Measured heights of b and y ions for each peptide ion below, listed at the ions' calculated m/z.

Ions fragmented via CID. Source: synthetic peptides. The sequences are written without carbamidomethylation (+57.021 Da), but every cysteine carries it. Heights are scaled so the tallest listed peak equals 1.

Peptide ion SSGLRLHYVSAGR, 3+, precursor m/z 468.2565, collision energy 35
152.092 <0.02> y(3)++
175.119 <0.07> y(1)
232.140 <0.03> y(2)
251.143 <0.02> b(5)++
303.178 <0.07> y(3)
326.674 <0.06> y(6)++
376.214 <0.54> b(7)++
390.210 <1.00> y(4)
395.204 <0.07> y(7)++
451.746 <0.04> y(8)++
457.746 <0.66> b(8)++
489.278 <0.81> y(5)
501.278 <0.03> b(5)
507.280 <0.27> b(9)++
529.796 <0.06> y(9)++
550.796 <0.05> b(10)++
586.315 <0.11> b(11)++
614.362 <0.65> b(6)
652.341 <0.53> y(6)
658.365 <0.23> y(12)++
751.421 <0.36> b(7)
914.484 <0.02> b(8)

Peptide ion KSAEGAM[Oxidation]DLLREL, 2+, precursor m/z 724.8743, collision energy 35
216.134 <0.02> b(2)
287.171 <0.04> b(3)
416.214 <0.14> b(4)
417.246 <0.30> y(3)
473.235 <0.03> b(5)
516.755 <0.03> b(10)++
517.271 <0.01> y(9)++
530.330 <0.25> y(4)
544.273 <0.10> b(6)
581.792 <0.03> y(10)++
594.806 <0.29> b(11)++
617.311 <0.11> y(11)++
643.414 <1.00> y(5)
659.327 <0.77> b(12)++
660.827 <0.08> y(12)++
691.308 <0.05> b(7)
758.441 <0.22> y(6)
806.335 <0.52> b(8)
905.476 <0.19> y(7)
919.419 <0.09> b(9)
976.513 <0.11> y(8)
1032.503 <0.15> b(10)
1033.535 <0.73> y(9)
1162.577 <0.17> y(10)
1188.604 <0.02> b(11)
1233.614 <0.29> y(11)
1317.647 <0.02> b(12)
1320.646 <0.51> y(12)

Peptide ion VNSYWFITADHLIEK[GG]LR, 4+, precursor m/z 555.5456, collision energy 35
214.119 <0.02> b(2)
288.203 <0.02> y(2)
295.855 <0.02> y(6)+++
330.195 <0.01> y(4)++
341.542 <0.02> y(7)+++
386.737 <0.02> y(5)++
437.246 <0.17> y(10)+++
443.279 <0.04> y(6)++
464.214 <0.02> b(4)
474.940 <0.14> y(11)+++
511.809 <0.04> y(7)++
523.963 <0.07> y(12)+++
530.341 <0.07> y(3)
569.322 <0.06> y(8)++
585.990 <0.03> y(13)+++
604.841 <0.14> y(9)++
640.344 <0.03> y(14)+++
644.660 <0.01> b(15)+++
650.293 <0.03> b(5)
655.365 <1.00> y(10)++
659.383 <0.06> y(4)
667.812 <0.03> b(11)++
669.355 <0.21> y(15)+++
682.355 <0.01> b(16)+++
707.369 <0.07> y(16)+++
711.907 <0.38> y(11)++
724.354 <0.03> b(12)++
772.468 <0.02> y(5)
780.896 <0.03> b(13)++
785.441 <0.07> y(12)++
797.362 <0.16> b(6)
878.481 <0.04> y(13)++
885.552 <0.01> y(6)
910.446 <0.02> b(7)
960.012 <0.01> y(14)++

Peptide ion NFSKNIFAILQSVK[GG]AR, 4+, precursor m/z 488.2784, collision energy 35
175.119 <0.03> y(1)
244.651 <0.01> y(3)++
246.156 <0.04> y(2)
262.119 <0.10> b(2)
294.185 <0.02> y(4)++
337.701 <0.02> y(5)++
343.545 <0.04> y(8)+++
352.690 <0.04> b(6)++
367.224 <0.06> y(9)+++
401.730 <0.04> y(6)++
416.247 <0.13> y(10)+++
426.224 <0.15> b(7)++
453.942 <0.02> y(11)+++
458.272 <0.24> y(7)++
461.743 <0.07> b(8)++
477.246 <0.01> b(4)
514.814 <0.18> y(8)++
518.285 <0.04> b(9)++
534.654 <0.03> y(13)+++
550.333 <0.53> y(9)++
563.665 <1.00> y(14)+++
568.986 <0.01> b(14)+++
574.827 <0.54> b(10)++
587.362 <0.04> y(4)
591.289 <0.03> b(5)
592.665 <0.02> b(15)+++
612.688 <0.14> y(15)+++
623.867 <0.26> y(10)++
638.856 <0.02> b(11)++
674.394 <0.11> y(5)
682.372 <0.03> b(12)++
704.373 <0.10> b(6)
737.430 <0.01> y(12)++
802.453 <0.03> y(6)
851.441 <0.01> b(7)
922.478 <0.02> b(8)

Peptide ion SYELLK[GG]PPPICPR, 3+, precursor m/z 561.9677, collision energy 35
251.103 <0.05> b(2)
321.673 <0.02> y(5)++
370.200 <0.06> y(6)++
380.145 <0.04> b(3)
418.726 <1.00> y(7)++
424.729 <0.04> b(6)++
432.202 <0.02> y(3)
473.256 <0.03> b(7)++
493.229 <0.06> b(4)
521.782 <0.04> b(8)++
539.795 <0.25> y(8)++
545.286 <0.04> y(4)
596.337 <0.14> y(9)++
606.313 <0.15> b(5)
626.850 <0.02> b(10)++
642.339 <0.11> y(5)
652.879 <0.08> y(10)++
717.400 <0.33> y(11)++
739.392 <0.07> y(6)
836.445 <0.11> y(7)
848.451 <0.33> b(6)
945.504 <0.01> b(7)

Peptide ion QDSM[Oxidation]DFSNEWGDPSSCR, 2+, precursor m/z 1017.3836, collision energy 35
335.150 <0.02> y(2)
422.182 <0.04> y(3)
509.214 <0.02> y(4)
593.187 <0.02> b(5)
606.266 <1.00> y(5)
721.293 <0.10> y(6)
740.256 <0.03> b(6)
778.315 <0.37> y(7)
827.288 <0.02> b(7)
852.325 <0.01> y(14)++
895.841 <0.10> y(15)++
941.331 <0.02> b(8)
953.354 <0.06> y(16)++
964.394 <0.36> y(8)
1070.373 <0.05> b(9)
1093.437 <0.10> y(9)
1207.480 <0.10> y(10)
1256.452 <0.09> b(10)
1294.512 <0.20> y(11)
1313.474 <0.02> b(11)
1428.501 <0.28> b(12)
1441.580 <0.09> y(12)
1556.607 <0.04> y(13)
1612.586 <0.01> b(14)

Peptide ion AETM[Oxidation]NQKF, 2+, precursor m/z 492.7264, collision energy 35
166.086 <0.24> y(1)
201.087 <0.06> b(2)
294.181 <0.15> y(2)
302.135 <0.02> b(3)
342.163 <0.04> y(5)++
392.687 <0.55> y(6)++
410.187 <0.29> b(7)++
422.240 <1.00> y(3)
449.170 <0.26> b(4)
457.208 <0.16> y(7)++
536.283 <0.05> y(4)
563.213 <0.06> b(5)
683.318 <0.06> y(5)
691.272 <0.35> b(6)
784.366 <0.72> y(6)
819.367 <0.28> b(7)

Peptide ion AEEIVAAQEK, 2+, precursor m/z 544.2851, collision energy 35
201.087 <0.23> b(2)
276.155 <0.08> y(2)
323.182 <0.04> y(6)++
330.130 <0.32> b(3)
379.724 <0.02> y(7)++
404.214 <0.33> y(3)
443.214 <0.53> b(4)
444.245 <0.31> y(8)++
475.251 <0.59> y(4)
508.767 <0.13> y(9)++
613.319 <0.33> b(6)
645.357 <1.00> y(6)
684.356 <0.25> b(7)
758.441 <0.34> y(7)
812.415 <0.07> b(8)
887.483 <0.47> y(8)
941.457 <0.09> b(9)

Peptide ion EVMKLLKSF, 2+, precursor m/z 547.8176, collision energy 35
166.086 <0.20> y(1)
229.118 <0.12> b(2)
253.118 <0.53> y(2)
304.194 <0.02> y(5)++
357.715 <0.01> b(6)++
360.159 <0.06> b(3)
368.242 <0.05> y(6)++
381.213 <0.31> y(3)
421.762 <0.09> b(7)++
433.762 <0.34> y(7)++
465.278 <1.00> b(8)++
483.296 <0.20> y(8)++
488.254 <0.08> b(4)
494.297 <0.26> y(4)
601.338 <0.14> b(5)
607.381 <0.29> y(5)
714.422 <0.31> b(6)
735.476 <0.23> y(6)
842.517 <0.40> b(7)
866.517 <0.36> y(7)
929.549 <0.23> b(8)

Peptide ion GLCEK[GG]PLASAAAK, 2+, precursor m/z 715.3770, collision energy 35
218.150 <0.01> y(2)
289.187 <0.03> y(3)
331.143 <0.07> b(3)
360.224 <0.03> y(4)
447.256 <0.14> y(5)
460.186 <0.06> b(4)
485.788 <0.04> y(9)++
518.293 <0.10> y(6)
550.309 <0.01> y(10)++
630.324 <0.82> y(11)++
686.866 <0.06> y(12)++
702.324 <0.42> b(5)
728.430 <1.00> y(8)
799.377 <0.01> b(6)
912.461 <0.05> b(7)
970.568 <0.24> y(9)
983.498 <0.11> b(8)
1070.530 <0.03> b(9)
1099.611 <0.16> y(10)
1141.567 <0.04> b(10)
1212.604 <0.04> b(11)
1259.641 <0.01> y(11)
1283.641 <0.04> b(12)